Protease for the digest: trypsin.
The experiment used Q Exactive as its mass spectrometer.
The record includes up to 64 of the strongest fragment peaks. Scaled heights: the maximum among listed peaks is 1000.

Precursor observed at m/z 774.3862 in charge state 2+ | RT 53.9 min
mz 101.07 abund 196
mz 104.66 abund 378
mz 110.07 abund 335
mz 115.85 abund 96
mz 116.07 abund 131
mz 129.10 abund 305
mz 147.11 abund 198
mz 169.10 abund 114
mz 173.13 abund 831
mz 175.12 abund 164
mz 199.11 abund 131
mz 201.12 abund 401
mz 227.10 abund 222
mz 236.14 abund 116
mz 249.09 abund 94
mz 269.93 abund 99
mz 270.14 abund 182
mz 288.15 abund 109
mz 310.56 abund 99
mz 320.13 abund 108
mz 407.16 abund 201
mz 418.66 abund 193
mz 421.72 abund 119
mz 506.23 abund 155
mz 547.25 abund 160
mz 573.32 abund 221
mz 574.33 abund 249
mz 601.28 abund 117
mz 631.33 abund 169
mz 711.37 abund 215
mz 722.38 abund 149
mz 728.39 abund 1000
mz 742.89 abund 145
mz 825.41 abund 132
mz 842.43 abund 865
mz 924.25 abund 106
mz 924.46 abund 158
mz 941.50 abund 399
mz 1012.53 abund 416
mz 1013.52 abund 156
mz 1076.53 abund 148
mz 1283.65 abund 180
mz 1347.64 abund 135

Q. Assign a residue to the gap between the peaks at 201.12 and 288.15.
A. Measured gap 87.03 versus residue mass 87.03: a match to serine (S).

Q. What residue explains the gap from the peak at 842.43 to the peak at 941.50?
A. Observed 99.07, residue mass 99.07, matched to valine (V).

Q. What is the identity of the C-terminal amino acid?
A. Lysine, symbol K.

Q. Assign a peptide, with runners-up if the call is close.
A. TVSTM[+15.9949]AVNPAC[+57.0215]RPK - 99%

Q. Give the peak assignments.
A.
- 129.10: y1-H2O
- 147.11: y1
- 169.10: internal PA
- 173.13: a2
- 201.12: b2
- 249.09: internal TM[+15.9949]
- 270.14: b3-H2O
- 288.15: b3
- 320.13: internal TM[+15.9949]A
- 407.16: internal STM[+15.9949]A
- 421.72: y7++
- 631.33: y5
- 728.39: y6
- 825.41: y7-NH3
- 842.43: y7
- 924.46: y8-NH3
- 941.50: y8
- 1012.53: y9
- 1283.65: y12-CH4SO
- 1347.64: y12